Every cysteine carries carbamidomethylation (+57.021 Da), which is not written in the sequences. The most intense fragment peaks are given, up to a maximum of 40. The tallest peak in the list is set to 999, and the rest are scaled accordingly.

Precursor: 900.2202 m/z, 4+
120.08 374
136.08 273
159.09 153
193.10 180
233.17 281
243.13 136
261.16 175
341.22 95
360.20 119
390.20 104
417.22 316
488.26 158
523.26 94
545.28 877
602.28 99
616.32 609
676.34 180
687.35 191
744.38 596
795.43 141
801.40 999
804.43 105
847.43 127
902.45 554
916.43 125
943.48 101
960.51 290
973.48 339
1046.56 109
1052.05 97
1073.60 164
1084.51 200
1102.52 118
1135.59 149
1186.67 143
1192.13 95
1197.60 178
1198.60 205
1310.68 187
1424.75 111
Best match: IFEETLNILIYETPRGPDPALLEATGGAAGAGGAGR
Conf.: 99%
Formula: C159H253N43O52 | Precursor error: +1.2 ppm | Share of listed intensity explained: 89% | Bonds covered: 19 of 35 | Taxon: Homo sapiens | Observed mass: 3596.852 Da
Peaks accounted for: 120.08 -> immonium F; 136.08 -> immonium Y; 233.17 -> a2; 243.13 -> int(LE); 261.16 -> b2; 341.22 -> int(LNI); 360.20 -> y4; 390.20 -> b3; 417.22 -> y5; 488.26 -> y6; 523.26 -> int(PRGPD); 545.28 -> y7; 602.28 -> b5-H2O; 616.32 -> y8; 687.35 -> y9; 744.38 -> y10; 801.40 -> y11; 847.43 -> b7; 902.45 -> y12; 943.48 -> b8-NH3; 960.51 -> b8; 973.48 -> y13; 1073.60 -> b9; 1084.51 -> y14-H2O; 1102.52 -> y14; 1135.59 -> b20 2+; 1186.67 -> b10; 1192.13 -> b21 2+; 1197.60 -> y15-H2O; 1198.60 -> y15-H2O 13C; 1310.68 -> y16-H2O; 1424.75 -> y30-NH3 2+

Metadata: The sample was taken from Homo sapiens. Proteins were proteolysed with trypsin. Fragmentation method: HCD.